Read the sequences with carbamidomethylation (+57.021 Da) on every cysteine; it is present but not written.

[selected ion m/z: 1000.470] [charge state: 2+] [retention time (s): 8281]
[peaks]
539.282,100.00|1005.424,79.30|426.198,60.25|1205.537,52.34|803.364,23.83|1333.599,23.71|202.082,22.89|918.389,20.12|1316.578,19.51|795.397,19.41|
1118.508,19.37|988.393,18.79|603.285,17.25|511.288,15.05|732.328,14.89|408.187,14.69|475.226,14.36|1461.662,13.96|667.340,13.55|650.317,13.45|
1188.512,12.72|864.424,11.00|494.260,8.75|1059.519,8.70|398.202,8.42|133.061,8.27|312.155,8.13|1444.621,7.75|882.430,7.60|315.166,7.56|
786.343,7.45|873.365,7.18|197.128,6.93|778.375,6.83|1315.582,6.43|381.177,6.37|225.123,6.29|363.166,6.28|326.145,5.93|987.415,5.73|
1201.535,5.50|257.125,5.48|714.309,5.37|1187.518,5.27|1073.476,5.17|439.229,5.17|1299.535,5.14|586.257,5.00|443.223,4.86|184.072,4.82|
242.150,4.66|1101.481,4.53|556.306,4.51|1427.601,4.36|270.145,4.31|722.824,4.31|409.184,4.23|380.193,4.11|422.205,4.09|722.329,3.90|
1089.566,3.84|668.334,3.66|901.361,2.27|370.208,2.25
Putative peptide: (pyro)-QISNLQQSISDAEQRGEN, 99%
Chemical formula: C80H130N26O34
Share of listed intensity explained: 88%
Cleavages seen: 14 of 17
Source protein: Keratin, type II cytoskeletal 1 (KRT1, P04264)
Position in protein: 418-435
Organism: Homo sapiens
Order not fixed by the main ion series: Q1-I2, R15-E17
Identified fragments: 133.061 y1, 184.072 internal SN-H2O, 197.128 a2, 202.082 internal SN, 225.123 b2, 242.150 internal LQ, 257.125 internal QQ, 312.155 b3, 315.166 internal ISN, 370.208 internal LQQ, 398.202 a4, 408.187 b4-H2O, 426.198 b4, 443.223 internal SNLQ, 475.226 y4, 511.288 a5, 539.282 b5, 586.257 y5-NH3, 603.285 y5, 650.317 b6-NH3, 667.340 b6, 722.329 y13-H2O^2, 722.824 y13-NH3^2, 732.328 y6, 778.375 b7-NH3, 786.343 y7-NH3, 795.397 b7, 803.364 y7, 864.424 b8-H2O, 882.430 b8, 901.361 y8-NH3, 918.389 y8, 987.415 y9-H2O, 988.393 y9-NH3, 1005.424 y9, 1101.481 y10-NH3, 1118.508 y10, 1187.518 y11-H2O, 1188.512 y11-NH3, 1205.537 y11, 1315.582 y12-H2O, 1316.578 y12-NH3, 1333.599 y12, 1444.621 y13-NH3, 1461.662 y13

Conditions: Derived from Homo sapiens. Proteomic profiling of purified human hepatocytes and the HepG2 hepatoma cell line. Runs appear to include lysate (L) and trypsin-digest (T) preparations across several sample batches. Peptides were fragmented with HCD.